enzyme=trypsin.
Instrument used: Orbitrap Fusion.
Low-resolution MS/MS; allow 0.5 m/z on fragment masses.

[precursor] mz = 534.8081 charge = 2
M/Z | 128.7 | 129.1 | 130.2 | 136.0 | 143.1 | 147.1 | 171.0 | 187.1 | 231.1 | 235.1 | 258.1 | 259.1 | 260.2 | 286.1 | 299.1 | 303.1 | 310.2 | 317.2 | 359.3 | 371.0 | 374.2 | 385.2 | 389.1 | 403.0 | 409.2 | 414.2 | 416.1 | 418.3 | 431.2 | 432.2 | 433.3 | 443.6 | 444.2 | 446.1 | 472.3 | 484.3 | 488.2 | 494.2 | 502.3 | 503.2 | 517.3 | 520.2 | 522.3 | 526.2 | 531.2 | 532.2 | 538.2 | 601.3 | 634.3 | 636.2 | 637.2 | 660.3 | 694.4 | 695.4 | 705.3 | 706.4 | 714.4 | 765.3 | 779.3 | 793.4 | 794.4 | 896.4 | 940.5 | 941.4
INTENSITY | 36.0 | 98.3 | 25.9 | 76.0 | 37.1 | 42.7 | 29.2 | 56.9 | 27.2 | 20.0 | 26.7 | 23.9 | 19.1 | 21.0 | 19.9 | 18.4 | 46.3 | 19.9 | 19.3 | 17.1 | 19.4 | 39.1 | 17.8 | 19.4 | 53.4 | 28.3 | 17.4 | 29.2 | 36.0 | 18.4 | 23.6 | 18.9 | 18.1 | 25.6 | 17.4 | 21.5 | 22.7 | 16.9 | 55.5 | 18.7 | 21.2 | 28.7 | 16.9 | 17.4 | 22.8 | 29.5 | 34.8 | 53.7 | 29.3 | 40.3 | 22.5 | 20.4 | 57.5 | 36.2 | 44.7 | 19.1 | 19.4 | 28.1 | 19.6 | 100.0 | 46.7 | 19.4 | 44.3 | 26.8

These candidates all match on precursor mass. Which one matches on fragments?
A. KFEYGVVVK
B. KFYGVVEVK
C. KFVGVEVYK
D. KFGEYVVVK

The answer is C. Matched b and y fragment ions: 4 for A, 4 for B, 11 for C and 4 for D.

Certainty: 0.99
Peak identities: y7 793.4; y1-H2O 129.1; imm. Y 136.0; y6 694.4; y3 409.2; y7 isotope 794.4; y2 310.2; y8 940.5; y1 147.1; y4 538.2; b4-H2O 414.2; y8 isotope 941.4; b2-H2O 258.1; b5 531.2; b6 660.3